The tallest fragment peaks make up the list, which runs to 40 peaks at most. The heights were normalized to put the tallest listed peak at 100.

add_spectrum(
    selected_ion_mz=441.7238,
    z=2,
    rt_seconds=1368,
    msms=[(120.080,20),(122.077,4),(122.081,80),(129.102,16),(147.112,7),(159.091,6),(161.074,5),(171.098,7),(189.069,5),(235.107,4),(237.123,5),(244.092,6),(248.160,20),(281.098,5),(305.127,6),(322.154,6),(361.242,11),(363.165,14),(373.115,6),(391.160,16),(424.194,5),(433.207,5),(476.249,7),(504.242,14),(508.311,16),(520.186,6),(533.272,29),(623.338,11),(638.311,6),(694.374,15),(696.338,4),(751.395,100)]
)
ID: MGADFITK [0.99]
Modified residues: none | Elemental formula: C39H63N9O12S | Calculated mass: 881.4317 Da | Mass error: +1.5 ppm | Intensity explained: 54% | Bonds covered: 7 of 7 | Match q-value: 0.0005 | Order taken from the database: none
Fragment assignments: 120.080 -> imm(F), 129.102 -> y1-H2O, 147.112 -> y1, 161.074 -> a2, 189.069 -> b2, 244.092 -> internal GAD, 248.160 -> y2, 361.242 -> y3, 391.160 -> internal GADF, 433.207 -> precursor-NH3(2+), 508.311 -> y4, 623.338 -> y5, 694.374 -> y6, 751.395 -> y7

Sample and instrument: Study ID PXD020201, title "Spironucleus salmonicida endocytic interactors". This sample is of Spironucleus salmonicida origin. Sample conditions: extract: native anti-HA co-immunoprecipitation eluate. The digestion used trypsin. The data come from Orbitrap Fusion Lumos.